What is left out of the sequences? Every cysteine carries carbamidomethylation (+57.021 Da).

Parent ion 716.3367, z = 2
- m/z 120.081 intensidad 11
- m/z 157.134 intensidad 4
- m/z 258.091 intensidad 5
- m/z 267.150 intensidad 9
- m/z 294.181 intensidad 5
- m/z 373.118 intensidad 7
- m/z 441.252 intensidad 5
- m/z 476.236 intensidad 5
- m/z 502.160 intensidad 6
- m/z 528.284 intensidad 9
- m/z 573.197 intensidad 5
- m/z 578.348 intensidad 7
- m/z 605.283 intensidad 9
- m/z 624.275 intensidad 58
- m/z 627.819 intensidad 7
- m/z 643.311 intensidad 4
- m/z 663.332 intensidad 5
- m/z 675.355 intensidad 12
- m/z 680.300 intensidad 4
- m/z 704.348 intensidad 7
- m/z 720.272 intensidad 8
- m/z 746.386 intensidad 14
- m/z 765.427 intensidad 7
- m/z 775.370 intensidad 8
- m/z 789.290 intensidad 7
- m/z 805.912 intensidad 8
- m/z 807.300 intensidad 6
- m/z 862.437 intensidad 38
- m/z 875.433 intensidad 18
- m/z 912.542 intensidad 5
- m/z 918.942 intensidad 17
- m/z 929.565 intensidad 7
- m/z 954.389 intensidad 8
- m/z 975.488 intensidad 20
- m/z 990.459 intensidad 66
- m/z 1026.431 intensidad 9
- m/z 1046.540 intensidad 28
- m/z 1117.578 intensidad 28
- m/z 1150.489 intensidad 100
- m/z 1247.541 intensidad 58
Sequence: AIPCDEAFSFFK (99%)
PTMs: only the fixed ones | Molecular formula: C67H94N14O19S | Theoretical neutral mass: 1430.6540 Da | Precursor mass error: +3.4 ppm | Cleavages seen: 9 of 11
Peak identities:
120.081 → immonium F
157.134 → a2
258.091 → int PC
294.181 → y2
373.118 → int PCD
441.252 → y3
502.160 → int PCDE
528.284 → y4
573.197 → int PCDEA
624.275 → y10++
675.355 → y5
720.272 → int PCDEAF
746.386 → y6
875.433 → y7
990.459 → y8
1150.489 → y9
1247.541 → y10

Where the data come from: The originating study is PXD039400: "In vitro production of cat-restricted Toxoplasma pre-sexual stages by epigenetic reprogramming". Organisms in this study: Homo sapiens and Toxoplasma gondii RH. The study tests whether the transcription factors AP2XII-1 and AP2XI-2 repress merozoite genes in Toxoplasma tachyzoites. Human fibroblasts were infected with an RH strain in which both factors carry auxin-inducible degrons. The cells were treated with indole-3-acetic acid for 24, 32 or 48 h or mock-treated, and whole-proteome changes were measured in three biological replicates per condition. The sample: strain: RH AP2XII-1 mAID / AP2XI-2 mAID; material: infected human foreskin fibroblast cells; genotype: AP2XII-1 and AP2XI-2 conditional double knockdown (auxin-inducible degron); treatment: indole-3-acetic acid (AP2 depletion); time: 48 h; medium: DMEM with 10% fetal bovine serum. Enzyme used for proteolysis: trypsin. The instrument in this experiment was Q Exactive HF.